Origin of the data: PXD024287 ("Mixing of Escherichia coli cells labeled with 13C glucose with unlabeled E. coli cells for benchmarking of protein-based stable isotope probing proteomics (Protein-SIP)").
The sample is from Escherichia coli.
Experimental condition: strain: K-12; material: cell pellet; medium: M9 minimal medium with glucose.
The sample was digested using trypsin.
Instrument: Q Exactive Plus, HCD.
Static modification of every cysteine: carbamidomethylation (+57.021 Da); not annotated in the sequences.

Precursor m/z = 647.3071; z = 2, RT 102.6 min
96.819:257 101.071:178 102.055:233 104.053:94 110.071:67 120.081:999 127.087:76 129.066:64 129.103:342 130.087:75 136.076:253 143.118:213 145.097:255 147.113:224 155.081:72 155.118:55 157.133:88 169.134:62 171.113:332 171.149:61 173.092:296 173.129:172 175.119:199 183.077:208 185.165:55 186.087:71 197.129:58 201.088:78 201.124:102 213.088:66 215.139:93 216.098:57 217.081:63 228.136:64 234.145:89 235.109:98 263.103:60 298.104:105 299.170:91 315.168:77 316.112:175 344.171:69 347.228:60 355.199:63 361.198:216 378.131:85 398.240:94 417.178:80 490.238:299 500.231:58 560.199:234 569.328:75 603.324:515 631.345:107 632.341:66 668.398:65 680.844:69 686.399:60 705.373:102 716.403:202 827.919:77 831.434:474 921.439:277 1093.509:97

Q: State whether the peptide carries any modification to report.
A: Nope.

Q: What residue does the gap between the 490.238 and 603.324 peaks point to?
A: Peak-to-peak difference 113.086; matches leucine or isoleucine (L/I), residue mass 113.084.

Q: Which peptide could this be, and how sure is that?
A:
#1 EADFDILEWR, probability 0.99

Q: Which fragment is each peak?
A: 175.119 [y1], 361.198 [y2], 490.238 [y3], 603.324 [y4], 716.403 [y5], 831.434 [y6], 201.088 [b2], 316.112 [b3], 344.171 [y2-NH3], 183.077 [b2-H2O], 298.104 [b3-H2O], 560.199 [b5-H2O], 102.055 [a1], 173.092 [a2], 235.109 [int(DF-CO)], 263.103 [int(DF)], 378.131 [int(DFD)], 120.081 [imm F]

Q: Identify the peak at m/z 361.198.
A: The ion at m/z 361.198 is y2, corresponding to the last 2 residues (WR), charge 1+.

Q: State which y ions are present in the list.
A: y1, y2, y3, y4, y5 and y6.